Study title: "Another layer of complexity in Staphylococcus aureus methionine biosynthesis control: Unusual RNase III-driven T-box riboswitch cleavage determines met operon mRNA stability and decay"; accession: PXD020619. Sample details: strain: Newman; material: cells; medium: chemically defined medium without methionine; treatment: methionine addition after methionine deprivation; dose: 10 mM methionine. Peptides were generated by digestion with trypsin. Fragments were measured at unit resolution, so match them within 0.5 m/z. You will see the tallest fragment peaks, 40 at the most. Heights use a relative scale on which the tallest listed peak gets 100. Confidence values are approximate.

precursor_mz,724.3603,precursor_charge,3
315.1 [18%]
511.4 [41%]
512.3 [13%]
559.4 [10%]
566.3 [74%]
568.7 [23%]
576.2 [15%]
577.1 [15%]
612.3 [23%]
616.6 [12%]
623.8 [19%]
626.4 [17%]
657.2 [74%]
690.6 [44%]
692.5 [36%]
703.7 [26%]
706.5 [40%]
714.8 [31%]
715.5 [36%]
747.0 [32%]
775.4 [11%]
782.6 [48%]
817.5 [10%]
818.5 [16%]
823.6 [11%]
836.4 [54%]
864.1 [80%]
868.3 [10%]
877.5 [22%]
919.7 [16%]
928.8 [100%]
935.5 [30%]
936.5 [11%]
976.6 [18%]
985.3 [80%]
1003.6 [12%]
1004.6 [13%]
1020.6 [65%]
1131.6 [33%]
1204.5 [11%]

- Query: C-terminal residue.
  Arginine, symbol R.

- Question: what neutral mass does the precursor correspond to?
  (m/z − 1.00728) × 3 = 2170.059 Da.

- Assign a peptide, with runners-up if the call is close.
  TTIEYALKDDSMREELTR
How sure: 0.99

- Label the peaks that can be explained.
  511.4,y8^2
568.7,y9^2
576.2,b10^2 or y14^3
626.4,y10^2
657.2,y16^3
690.6,y11^2
747.0,y12^2
782.6,y13^2
818.5,b14-18^2
864.1,y14^2
919.7,y15-18^2
928.8,y15^2
985.3,y16^2
1003.6,y8-18
1004.6,y8-17

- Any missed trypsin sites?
  The peptide has 2, after K8 and R13.

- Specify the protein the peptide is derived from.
  UTP--glucose-1-phosphate uridylyltransferase (gtaB, Q99RD4), residues 264 to 281.

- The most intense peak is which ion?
  The ion y15^2 gives the peak at m/z 928.8; it corresponds to the last 15 residues (EYALKDDSMREELTR), charge 2+.